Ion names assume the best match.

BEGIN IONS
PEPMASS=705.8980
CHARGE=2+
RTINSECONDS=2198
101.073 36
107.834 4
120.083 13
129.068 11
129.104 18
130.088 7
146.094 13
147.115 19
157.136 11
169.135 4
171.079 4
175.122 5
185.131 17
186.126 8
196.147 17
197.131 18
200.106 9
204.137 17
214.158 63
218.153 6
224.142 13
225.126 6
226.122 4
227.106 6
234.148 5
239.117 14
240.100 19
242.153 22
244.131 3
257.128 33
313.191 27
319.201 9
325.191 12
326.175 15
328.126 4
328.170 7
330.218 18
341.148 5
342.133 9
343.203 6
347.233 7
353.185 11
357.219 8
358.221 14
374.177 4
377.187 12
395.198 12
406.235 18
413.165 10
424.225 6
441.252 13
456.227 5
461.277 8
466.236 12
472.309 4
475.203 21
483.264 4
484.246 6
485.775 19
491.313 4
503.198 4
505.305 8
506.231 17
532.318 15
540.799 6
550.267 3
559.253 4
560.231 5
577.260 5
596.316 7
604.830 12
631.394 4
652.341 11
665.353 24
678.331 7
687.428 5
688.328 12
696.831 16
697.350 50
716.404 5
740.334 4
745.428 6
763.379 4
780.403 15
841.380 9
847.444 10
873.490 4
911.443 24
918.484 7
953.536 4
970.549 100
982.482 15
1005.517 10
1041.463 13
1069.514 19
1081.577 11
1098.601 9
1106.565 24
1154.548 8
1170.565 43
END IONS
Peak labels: 147.115 is y1 +K, 347.233 is y3 +SL, 461.277 is y4 +N, 532.318 is y5 +A, 745.428 is y7 +NV, 873.490 is y8 +Q, 970.549 is y9 +P, 485.775 is y9++, 1098.601 is y10 +Q, 185.131 is b2 +LA, 313.191 is b3 +Q, 441.252 is b4 +Q, 780.403 is b7 +PQN, 129.104 is y1-H2O, 130.088 is y1-NH3, 1081.577 is y10-NH3, 540.799 is y10-H2O++, 604.830 is y11-H2O++, 424.225 is b4-NH3, 763.379 is b7-NH3, 157.136 is a2, 101.073 is immonium Q
Sequence: LAQQPQNVANSLK (confident)
PTMs: none
Calculated mass: 1409.7627 Da
Matched intensity: 29%
Cleavages seen: 10 of 12
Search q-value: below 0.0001
From protein: Putative 2-succinyl-6-hydroxy-2,4-cyclohexadiene-1-carboxylate synthase (menH, A0A9Q3XU69)
Organism: Leuconostoc gasicomitatum
Likely co-fragmented peptide: QITSAMQM(+15.99)VSTAK, 2+, precursor 706.36. Ions: 218.153 is y2, 242.153 is b2, 319.201 is y3, 343.203 is b3, 406.235 is y4, 505.305 is y5, 652.341 is y6, 911.443 is y8, 982.482 is y9, 1069.514 is y10, 1170.565 is y11

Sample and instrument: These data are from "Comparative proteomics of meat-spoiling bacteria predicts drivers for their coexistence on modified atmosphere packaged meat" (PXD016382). Conditions of this sample: material: bacterial cells; medium: meat simulation medium; time: exponential growth phase. Proteolysis: trypsin. Spectra were acquired by HCD fragmentation; the instrument was Q Exactive HF-X.